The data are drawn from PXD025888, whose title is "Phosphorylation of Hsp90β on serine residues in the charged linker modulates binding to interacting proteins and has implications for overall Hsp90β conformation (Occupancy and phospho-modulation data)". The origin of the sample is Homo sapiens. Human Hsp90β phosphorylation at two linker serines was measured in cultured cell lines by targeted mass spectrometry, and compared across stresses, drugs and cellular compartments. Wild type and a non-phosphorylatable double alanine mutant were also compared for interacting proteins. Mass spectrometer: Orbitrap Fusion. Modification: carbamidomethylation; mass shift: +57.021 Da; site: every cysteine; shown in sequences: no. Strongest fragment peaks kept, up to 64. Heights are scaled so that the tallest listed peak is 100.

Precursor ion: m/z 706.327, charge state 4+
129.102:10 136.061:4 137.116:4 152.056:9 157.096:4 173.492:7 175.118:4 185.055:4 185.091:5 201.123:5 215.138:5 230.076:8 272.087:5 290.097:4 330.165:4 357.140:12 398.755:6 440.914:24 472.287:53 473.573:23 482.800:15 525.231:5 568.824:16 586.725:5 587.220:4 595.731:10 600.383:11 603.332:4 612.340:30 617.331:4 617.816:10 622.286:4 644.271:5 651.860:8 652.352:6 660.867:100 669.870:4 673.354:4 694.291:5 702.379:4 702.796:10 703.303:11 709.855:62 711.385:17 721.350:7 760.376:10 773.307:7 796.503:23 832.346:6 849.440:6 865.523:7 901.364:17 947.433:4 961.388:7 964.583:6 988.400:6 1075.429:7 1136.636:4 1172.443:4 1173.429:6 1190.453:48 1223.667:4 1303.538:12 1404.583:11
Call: DNEEREQSSDLTPSGDVS(+79.97)PVKPLSR
Chance of being right: 99%
Calculated monoisotopic mass: 2821.2767 Da
Matched intensity: 80%
Bond coverage: 13 of 24
From protein: Microprocessor complex subunit DGCR8 (DGCR8, Q8WYQ5)
Residues: 360-384
Species: Homo sapiens
Measured neutral mass: 2821.279 Da
Peak assignments: 157.096 (internal PS-CO), 175.118 (y1), 185.091 (internal PS), 201.123 (internal LS), 215.138 (internal LT), 230.076 (b2), 272.087 (internal SSD-H2O), 290.097 (internal SSD), 330.165 (internal DLT), 357.140 (internal PSGD), 398.755 (y7^2+), 472.287 (y4), 473.573 (y13^3+), 482.800 (y9-H3PO4^2+), 568.824 (y11-H3PO4^2+), 586.725 (b10-H2O^2+), 587.220 (b10-NH3^2+), 595.731 (b10^2+), 600.383 (y5), 612.340 (y12-H3PO4^2+), 617.816 (y11^2+), 660.867 (y13-H3PO4^2+), 702.796 (b12^2+), 703.303 (b12^2+ iso1), 709.855 (y13^2+), 711.385 (y14-H3PO4^2+), 760.376 (y14^2+), 773.307 (b6), 796.503 (y7), 865.523 (y8-H3PO4), 901.364 (b7), 988.400 (b8), 1075.429 (b9), 1136.636 (y11-H3PO4), 1172.443 (b10-H2O), 1173.429 (b10-NH3), 1190.453 (b10), 1223.667 (y12-H3PO4), 1303.538 (b11), 1404.583 (b12)